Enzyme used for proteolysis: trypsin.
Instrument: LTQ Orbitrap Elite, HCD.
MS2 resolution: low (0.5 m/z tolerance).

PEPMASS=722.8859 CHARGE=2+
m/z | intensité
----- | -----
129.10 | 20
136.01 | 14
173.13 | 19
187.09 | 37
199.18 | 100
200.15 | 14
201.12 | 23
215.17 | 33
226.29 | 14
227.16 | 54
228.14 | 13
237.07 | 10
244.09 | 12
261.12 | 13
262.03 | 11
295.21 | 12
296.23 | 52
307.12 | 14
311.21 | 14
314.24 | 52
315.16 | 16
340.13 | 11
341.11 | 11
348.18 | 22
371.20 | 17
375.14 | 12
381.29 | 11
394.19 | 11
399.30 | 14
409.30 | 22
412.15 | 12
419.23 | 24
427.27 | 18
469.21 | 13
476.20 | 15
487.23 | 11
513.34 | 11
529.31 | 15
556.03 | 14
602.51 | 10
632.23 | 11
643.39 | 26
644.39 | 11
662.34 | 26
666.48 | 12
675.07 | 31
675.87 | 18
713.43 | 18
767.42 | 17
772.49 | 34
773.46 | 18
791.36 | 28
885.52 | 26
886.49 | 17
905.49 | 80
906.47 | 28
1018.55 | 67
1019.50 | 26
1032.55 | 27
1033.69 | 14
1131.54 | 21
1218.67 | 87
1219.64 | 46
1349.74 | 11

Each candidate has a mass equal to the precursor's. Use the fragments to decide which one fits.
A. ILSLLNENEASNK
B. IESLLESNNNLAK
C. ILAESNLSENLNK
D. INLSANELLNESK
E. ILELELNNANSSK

Option: A; peptide: ILSLLNENEASNK.

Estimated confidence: high
Fragment ions:
m/z 129.10: y1-H2O
m/z 199.18: a2
m/z 227.16: b2
m/z 261.12: y2
m/z 296.23: b3-H2O
m/z 314.24: b3
m/z 348.18: y3
m/z 399.30: a4
m/z 409.30: b4-H2O
m/z 419.23: y4
m/z 427.27: b4
m/z 662.34: y6
m/z 666.48: y12++
m/z 791.36: y7
m/z 905.49: y8
m/z 906.47: y8 isotope
m/z 1018.55: y9
m/z 1019.50: y9 isotope
m/z 1131.54: y10
m/z 1218.67: y11
m/z 1219.64: y11 isotope